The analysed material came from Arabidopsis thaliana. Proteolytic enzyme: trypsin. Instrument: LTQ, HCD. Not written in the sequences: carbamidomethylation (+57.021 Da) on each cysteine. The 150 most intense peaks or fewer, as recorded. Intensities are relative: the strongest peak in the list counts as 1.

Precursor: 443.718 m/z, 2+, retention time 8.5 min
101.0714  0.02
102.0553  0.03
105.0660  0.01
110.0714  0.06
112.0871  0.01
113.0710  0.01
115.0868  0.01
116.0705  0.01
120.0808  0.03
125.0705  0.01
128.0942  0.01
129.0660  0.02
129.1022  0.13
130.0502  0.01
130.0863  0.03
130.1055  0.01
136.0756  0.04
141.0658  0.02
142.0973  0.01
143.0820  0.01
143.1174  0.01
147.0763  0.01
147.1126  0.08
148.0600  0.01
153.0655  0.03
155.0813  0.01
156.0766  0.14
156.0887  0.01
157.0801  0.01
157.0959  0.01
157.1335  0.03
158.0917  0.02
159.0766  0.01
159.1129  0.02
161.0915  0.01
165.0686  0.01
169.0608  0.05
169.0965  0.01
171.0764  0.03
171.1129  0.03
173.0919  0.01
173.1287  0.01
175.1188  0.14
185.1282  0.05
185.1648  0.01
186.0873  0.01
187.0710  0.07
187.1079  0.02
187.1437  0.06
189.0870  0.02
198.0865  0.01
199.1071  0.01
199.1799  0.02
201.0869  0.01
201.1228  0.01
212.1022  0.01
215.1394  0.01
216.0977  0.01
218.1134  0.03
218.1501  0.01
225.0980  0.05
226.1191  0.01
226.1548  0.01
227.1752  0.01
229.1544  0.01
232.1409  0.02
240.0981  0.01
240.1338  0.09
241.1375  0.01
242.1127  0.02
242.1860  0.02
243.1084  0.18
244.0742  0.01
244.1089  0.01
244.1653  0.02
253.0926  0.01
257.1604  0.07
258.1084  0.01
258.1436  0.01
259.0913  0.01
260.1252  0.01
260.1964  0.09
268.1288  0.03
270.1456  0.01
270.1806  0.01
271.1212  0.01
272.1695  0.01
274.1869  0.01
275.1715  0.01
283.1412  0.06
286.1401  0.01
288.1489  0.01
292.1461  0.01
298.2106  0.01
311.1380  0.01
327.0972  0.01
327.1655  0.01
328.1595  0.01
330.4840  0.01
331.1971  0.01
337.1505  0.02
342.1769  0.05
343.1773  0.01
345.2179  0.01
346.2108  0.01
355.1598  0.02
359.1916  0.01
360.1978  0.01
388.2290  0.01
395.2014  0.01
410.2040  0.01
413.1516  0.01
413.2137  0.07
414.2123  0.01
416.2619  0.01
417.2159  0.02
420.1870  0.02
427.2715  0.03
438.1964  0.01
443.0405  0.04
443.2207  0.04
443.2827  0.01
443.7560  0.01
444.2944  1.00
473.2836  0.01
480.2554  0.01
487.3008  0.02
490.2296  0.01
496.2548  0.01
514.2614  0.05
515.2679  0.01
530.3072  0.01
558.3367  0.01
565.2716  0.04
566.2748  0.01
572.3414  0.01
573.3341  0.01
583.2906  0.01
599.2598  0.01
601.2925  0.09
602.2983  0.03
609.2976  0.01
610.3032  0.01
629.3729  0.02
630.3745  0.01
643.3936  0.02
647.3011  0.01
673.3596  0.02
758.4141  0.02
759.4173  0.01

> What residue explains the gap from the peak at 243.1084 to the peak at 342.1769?
Subtraction gives 99.0685, which matches the residue mass of valine (V) (99.0684).

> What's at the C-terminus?
The residue is histidine (H).

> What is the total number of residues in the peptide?
Residues: 9.

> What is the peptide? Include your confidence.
{"EGVSTAVSH": 0.99}

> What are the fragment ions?
102.0553: a1
110.0714: imm(H)
156.0766: y1
157.0801: y1 13C
159.0766: a2
169.0608: b2-H2O
187.0710: b2
225.0980: y2-H2O
242.1127: internal STA-H2O
243.1084: y2
244.1089: y2 13C
258.1436: a3
260.1252: internal STA
268.1288: b3-H2O
286.1401: b3
292.1461: y6-H2O 2+
342.1769: y3
343.1773: y3 13C
355.1598: b4-H2O
359.1916: internal VSTA
395.2014: y4-H2O
413.2137: y4
496.2548: y5-H2O
514.2614: y5
515.2679: y5 13C
601.2925: y6
602.2983: y6 13C

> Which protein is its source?
UDP-arabinopyranose mutase 2 (RGP2, Q9LFW1), residues 166 to 174; number of other genes with the same peptide: 1.